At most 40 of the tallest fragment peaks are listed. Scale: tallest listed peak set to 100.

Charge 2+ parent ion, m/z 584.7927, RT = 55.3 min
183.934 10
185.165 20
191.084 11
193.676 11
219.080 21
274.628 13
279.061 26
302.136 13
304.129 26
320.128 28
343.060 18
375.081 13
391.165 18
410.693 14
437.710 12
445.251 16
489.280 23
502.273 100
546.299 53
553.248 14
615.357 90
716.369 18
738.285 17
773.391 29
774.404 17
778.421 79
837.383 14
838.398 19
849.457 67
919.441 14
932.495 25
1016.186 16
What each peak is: 445.25 = y4; 502.27 = y5 +G; 615.36 = y6 +L; 778.42 = y7 +Y; 849.46 = y8 +A; 320.13 = b3 +ATM[Oxidation]; 391.17 = b4 +A; 932.50 = y9-CH4SO; 191.08 = int(M[Oxidation]A-CO); 219.08 = int(M[Oxidation]A)
Suggested sequence: ATM[Oxidation]AYLGQAAR (99%)
Mods: oxidation on M3; Molecular formula: C49H81N15O16S; Precursor mass error: +0.2 ppm; Bonds covered: 5 of 10; Protein match: Chaperonin GroEL (groEL, Q8KF02); Location: 312-322; Order not fixed by the main ion series: A1-M3, Q8-R11

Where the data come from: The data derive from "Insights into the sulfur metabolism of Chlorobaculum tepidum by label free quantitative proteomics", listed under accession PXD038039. Organism: Chlorobaculum tepidum TLS. Lysis in S-TRAP buffer, TCEP/IAA, S-TRAP digestion, C18 desalting; nanoLC (C18, 45 min gradient for globules, 180 min for cells) on Orbitrap Fusion Lumos, DDA, HCD. Conditions of this sample: material: whole cell lysate; time: 40 hours post incubation. The peptides come from proteins digested with trypsin. The spectra were recorded with HCD fragmentation.